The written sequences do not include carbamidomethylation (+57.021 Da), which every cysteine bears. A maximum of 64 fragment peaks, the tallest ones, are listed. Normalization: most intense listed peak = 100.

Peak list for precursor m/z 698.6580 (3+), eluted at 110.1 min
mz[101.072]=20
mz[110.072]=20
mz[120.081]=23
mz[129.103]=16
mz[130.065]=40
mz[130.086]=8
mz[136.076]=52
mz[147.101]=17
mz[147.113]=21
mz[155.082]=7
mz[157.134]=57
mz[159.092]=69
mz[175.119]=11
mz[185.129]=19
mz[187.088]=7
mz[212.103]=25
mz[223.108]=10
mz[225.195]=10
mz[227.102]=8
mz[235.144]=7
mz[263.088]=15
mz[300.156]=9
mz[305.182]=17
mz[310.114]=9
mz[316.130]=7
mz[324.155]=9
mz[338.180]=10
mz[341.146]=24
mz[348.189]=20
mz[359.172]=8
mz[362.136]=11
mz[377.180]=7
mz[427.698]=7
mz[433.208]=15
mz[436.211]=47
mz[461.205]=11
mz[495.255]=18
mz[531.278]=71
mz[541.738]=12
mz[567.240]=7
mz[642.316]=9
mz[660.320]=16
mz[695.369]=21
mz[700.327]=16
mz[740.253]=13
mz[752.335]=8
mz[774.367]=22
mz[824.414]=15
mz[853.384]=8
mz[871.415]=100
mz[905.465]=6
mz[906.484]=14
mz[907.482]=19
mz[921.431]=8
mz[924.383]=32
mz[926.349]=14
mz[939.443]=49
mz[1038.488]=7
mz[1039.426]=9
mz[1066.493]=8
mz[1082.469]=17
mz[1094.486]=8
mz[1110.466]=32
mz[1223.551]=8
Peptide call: ALWDEHGDWLPNEPESAK (0.99)
PTMs: none; Formula: C94H132N24O31; Cleavages seen: 10 of 17; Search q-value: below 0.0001; Measured neutral mass: 2092.952 Da; Order taken from the database: A1-L2, W3-H6, G7-D8, P14-E15, S16-A17
Matched peaks: 110.072 H immonium, 129.103 y(1)-H2O, 130.086 y(1)-NH3, 147.113 y(1), 157.134 a(2), 159.092 W immonium, 185.129 b(2), 212.103 int(PN), 227.102 int(EP), 305.182 y(3), 310.114 int(HGD), 341.146 int(PNE), 427.698 y(8)-NH3++, 436.211 y(8)++, 531.278 y(5), 567.240 int(PNEPE), 660.320 y(6), 752.335 b(6), 774.367 y(7), 853.384 y(15)-H2O++, 871.415 y(8), 924.383 b(8), 1082.469 a(9), 1110.466 b(9), 1223.551 b(10)

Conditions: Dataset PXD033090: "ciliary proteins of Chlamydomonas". The sample derives from Chlamydomonas reinhardtii. Conditions of this sample: strain: 21gr (CC-1690, mt+); genotype: wild type; material: cilia. Digestion: trypsin. Acquired on Q Exactive HF with HCD.